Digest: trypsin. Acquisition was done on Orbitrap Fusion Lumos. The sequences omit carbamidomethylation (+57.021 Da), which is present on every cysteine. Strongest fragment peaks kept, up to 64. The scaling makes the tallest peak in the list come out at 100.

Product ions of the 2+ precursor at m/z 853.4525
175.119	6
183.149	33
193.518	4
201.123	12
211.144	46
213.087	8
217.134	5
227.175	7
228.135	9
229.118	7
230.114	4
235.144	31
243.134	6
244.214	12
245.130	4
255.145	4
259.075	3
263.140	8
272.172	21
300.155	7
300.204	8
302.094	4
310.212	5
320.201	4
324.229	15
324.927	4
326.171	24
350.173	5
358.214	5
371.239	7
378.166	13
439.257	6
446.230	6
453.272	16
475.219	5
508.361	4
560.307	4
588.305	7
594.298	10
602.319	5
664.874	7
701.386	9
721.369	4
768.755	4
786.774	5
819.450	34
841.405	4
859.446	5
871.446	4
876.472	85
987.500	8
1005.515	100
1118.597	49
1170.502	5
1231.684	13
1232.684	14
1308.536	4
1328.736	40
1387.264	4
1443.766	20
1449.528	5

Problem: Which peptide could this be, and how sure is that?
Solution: VYDPLIEGPFGFVPR
How sure: 99%
Other possibilities: none found

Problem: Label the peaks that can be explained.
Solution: y1+ 175.119 | y2+ 272.172 | y3+ 371.239 | y7+ 819.450 | y8+ 876.472 | y9+ 1005.515 | y10+ 1118.597 | y11+ 1231.684 | y12+ 1328.736 | y12++ 664.874 | y13+ 1443.766 | b2+ 263.140 | b3+ 378.166 | b4+ 475.219 | b5+ 588.305 | b6+ 701.386 | y2-NH3+ 255.145 | y8-NH3+ 859.446 | y9-H2O+ 987.500 | b2-H2O+ 245.130 | a2+ 235.144 | a3+ 350.173 | a5+ 560.307 | internal PL-CO 183.149 | internal PL 211.144 | internal DP 213.087 | internal LI 227.175 | internal IE 243.134 | internal IEG 300.155 | internal PLI 324.229 | internal DPL 326.171 | internal DPLI 439.257 | internal PLIE 453.272 | y11+ M+1 1232.684

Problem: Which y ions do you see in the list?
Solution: y1, y2, y3, y7, y8, y9, y10, y11, y12 and y13.

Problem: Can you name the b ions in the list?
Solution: b2, b3, b4, b5 and b6.

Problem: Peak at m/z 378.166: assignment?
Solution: m/z 378.166 is assigned as b3+, that is, the first 3 residues (VYD), charge 1+.